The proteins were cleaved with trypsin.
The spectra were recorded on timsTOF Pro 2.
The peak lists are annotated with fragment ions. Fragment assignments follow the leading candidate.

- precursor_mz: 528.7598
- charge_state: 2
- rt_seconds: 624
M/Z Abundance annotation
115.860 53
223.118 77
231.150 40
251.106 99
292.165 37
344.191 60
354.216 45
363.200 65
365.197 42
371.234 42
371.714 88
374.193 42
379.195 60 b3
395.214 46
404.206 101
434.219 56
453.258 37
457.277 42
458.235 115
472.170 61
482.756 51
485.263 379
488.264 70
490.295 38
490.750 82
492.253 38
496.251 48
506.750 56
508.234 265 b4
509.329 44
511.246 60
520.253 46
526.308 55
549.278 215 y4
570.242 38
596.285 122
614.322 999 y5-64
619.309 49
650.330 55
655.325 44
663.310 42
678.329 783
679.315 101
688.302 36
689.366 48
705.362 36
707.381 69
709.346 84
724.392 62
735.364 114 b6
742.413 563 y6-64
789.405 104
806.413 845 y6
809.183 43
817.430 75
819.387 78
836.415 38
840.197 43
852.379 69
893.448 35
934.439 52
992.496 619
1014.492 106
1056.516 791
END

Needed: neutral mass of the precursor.
1055.505 Da; that is (m/z − 1.00728) times 2.

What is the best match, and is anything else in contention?
SYKENIM(+15.99)R (99%)

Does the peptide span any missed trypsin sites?
1 altogether: after K3.

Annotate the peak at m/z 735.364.
The identity of the m/z 735.364 peak is b6: the first 6 residues (SYKENI), charge 1+.